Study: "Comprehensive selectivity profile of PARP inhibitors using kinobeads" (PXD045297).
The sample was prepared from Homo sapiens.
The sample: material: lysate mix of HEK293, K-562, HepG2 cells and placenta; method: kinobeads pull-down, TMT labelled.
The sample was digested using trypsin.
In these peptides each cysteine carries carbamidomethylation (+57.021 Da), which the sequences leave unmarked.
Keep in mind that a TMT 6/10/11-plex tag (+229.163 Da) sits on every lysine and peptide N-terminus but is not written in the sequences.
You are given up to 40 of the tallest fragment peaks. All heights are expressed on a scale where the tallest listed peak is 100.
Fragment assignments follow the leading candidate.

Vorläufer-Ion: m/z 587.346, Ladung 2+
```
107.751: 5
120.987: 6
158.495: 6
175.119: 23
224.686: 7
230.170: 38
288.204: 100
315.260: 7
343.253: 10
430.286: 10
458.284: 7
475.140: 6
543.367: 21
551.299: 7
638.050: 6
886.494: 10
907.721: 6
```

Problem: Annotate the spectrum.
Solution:
175.119  y1+
288.204  y2+
343.253  b1+
430.286  b2+
543.367  b3+
886.494  b6+
315.260  a1+
230.170  intact tag

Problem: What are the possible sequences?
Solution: LSLPMDIR - confident

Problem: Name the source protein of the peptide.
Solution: Cyclin-dependent kinase 18 (CDK18, Q07002), residues 97 to 104.